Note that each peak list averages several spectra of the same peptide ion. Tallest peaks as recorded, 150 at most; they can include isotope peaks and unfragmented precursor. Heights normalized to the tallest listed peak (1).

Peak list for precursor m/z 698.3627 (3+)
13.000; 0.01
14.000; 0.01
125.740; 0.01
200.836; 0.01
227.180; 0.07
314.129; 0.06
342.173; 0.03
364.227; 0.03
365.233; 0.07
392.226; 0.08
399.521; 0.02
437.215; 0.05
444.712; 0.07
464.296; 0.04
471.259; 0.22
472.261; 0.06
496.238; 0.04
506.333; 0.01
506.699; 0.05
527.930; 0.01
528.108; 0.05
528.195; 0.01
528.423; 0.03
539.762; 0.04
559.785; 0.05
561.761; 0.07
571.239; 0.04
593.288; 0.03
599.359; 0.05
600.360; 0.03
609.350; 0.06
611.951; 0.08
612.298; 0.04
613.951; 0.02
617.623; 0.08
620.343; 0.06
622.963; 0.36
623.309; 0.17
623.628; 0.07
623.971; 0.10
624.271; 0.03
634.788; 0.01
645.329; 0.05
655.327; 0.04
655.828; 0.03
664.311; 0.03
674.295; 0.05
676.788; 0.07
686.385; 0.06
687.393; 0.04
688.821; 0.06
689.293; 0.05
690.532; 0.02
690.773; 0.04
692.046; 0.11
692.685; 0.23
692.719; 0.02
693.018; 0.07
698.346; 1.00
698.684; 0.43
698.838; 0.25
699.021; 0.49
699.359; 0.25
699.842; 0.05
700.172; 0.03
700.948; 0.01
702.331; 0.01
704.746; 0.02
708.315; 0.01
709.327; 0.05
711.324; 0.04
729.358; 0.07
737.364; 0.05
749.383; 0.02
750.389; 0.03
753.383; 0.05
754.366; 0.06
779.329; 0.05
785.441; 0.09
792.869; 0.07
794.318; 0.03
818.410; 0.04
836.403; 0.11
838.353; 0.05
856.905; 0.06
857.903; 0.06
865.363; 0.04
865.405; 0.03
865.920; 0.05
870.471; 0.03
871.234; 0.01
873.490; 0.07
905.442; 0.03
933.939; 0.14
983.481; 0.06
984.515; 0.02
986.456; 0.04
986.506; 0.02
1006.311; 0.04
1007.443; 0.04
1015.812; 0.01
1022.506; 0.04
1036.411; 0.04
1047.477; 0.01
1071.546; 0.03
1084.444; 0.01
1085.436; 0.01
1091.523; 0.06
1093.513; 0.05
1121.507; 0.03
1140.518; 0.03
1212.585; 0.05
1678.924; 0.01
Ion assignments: 471.259: y5 | 599.359: y6 | 686.385: y7 | 392.226: y8^2 | 870.471: y9 | 984.515: y10 | 1071.546: y11 | 737.364: y15^2 | 865.405: y17^2 | 933.939: y18^2 | 622.963: y18^3 | 227.180: b2 | 364.227: b3 | 620.343: b5 | 749.383: b6 | 836.403: b7 | 1022.506: b9 | 612.298: b11^2 | 664.311: y14-NH3^2 | 792.869: y16-NH3^2 | 856.905: y17-NH3^2 | 818.410: b7-H2O | 905.442: b8-H2O | 1091.523: b10-H2O | 692.685: precursor-NH3^3 | 698.346: precursor^3 | 472.261: y5 isotope | 600.360: y6 isotope | 687.393: y7 isotope | 693.018: precursor-NH3^3 isotope | 698.684: precursor^3 isotope | 699.021: precursor^3 2nd isotope | 699.359: precursor^3 3rd isotope | 865.920: y17^2 isotope
Proposed sequence: LIHQQESSVSNSPSKPAGAR
How sure: 0.99
Modified residues: none; Calculated mass: 2092.0661 Da; Matched intensity: 56%; Backbone bonds with an ion: 12 of 19

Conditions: Organism(s): Zea mays. Which fragmentation method? CID.